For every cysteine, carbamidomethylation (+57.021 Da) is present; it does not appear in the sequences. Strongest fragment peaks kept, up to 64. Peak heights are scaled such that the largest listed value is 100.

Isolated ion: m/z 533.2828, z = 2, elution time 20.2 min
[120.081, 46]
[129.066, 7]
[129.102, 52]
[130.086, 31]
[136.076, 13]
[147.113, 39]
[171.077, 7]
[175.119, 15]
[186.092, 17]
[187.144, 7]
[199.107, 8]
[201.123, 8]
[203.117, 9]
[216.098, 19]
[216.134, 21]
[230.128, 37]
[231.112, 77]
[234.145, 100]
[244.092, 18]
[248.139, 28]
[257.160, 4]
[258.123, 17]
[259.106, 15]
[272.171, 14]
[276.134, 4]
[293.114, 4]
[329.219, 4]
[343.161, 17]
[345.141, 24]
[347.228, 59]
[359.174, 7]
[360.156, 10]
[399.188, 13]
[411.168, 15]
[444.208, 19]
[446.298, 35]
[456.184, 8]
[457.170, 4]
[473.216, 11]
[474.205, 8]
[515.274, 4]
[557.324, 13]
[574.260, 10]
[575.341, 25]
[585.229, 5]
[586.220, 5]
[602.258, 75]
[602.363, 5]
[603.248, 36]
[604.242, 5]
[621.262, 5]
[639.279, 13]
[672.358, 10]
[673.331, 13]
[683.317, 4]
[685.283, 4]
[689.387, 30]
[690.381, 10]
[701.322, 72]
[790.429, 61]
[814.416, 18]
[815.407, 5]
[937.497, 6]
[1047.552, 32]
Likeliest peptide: QFTNEVLSK, probability 99%
Modified residues: none
Molecular formula: C47H76N12O16
Calculated monoisotopic mass: 1064.5502 Da
Error: +0.8 ppm
Bond coverage: 8 of 8
Protein's organism: Apis mellifera
Marked peaks: imm. F (120.081), y_1-H2O (129.102), y_1-NH3 (130.086), y_1 (147.113), internal-LS (201.123), internal-TN (216.098), y_2-H2O (216.134), y_2 (234.145), internal-NE (244.092), a_2 (248.139), b_2-H2O (258.123), b_2-NH3 (259.106), b_2 (276.134), y_3-H2O (329.219), internal-NEV (343.161), internal-TNE (345.141), y_3 (347.228), b_3-H2O (359.174), b_3-NH3 (360.156), internal-TNEV (444.208), y_4 (446.298), b_4-H2O (473.216), y_5-H2O (557.324), y_5 (575.341), b_5-H2O (602.258), y_6-NH3 (672.358), y_6 (689.387), b_6-H2O (701.322), y_7 (790.429), b_7-H2O (814.416), y_8 (937.497)

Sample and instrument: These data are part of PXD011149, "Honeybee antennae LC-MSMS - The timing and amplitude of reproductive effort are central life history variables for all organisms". The specimen is from Apis mellifera. Proteins were subjected to digestion with trypsin. Data were collected on Q Exactive.